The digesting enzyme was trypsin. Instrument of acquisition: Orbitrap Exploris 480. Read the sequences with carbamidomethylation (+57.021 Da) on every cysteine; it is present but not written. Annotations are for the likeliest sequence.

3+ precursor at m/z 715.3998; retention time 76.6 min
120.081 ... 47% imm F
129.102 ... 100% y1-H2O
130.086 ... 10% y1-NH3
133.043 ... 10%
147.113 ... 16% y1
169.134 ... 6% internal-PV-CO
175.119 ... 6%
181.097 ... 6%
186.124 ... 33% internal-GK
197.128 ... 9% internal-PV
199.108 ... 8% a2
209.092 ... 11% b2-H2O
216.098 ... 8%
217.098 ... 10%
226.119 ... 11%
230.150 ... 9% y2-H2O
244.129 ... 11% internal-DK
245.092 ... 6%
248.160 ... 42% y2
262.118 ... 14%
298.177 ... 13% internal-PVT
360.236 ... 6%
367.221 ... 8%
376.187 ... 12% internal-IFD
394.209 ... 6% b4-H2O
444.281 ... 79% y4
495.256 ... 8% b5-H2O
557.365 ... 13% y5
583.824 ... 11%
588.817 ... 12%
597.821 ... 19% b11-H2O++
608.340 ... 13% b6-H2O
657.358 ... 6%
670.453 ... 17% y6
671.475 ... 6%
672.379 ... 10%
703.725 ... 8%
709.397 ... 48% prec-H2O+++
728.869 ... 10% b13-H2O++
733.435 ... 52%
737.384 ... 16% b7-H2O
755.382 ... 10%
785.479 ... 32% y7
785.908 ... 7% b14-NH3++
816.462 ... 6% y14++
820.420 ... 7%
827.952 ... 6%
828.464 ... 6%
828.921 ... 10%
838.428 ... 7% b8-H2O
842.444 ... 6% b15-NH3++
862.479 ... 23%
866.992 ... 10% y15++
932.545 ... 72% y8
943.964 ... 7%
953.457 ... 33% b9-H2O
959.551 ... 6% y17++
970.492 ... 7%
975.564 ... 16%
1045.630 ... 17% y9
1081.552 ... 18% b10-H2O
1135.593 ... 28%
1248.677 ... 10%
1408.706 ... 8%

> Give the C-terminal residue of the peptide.
Lysine [K].

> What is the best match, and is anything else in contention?
EPGKTLETDKIFDLLPVTK (0.99)

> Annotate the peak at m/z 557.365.
At m/z 557.365: y5, corresponding to the last 5 residues (LPVTK), charge 1+.

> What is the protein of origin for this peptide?
Alpha-2-macroglobulin (LOC127362165, A0A8P4G730), residues 619 to 637.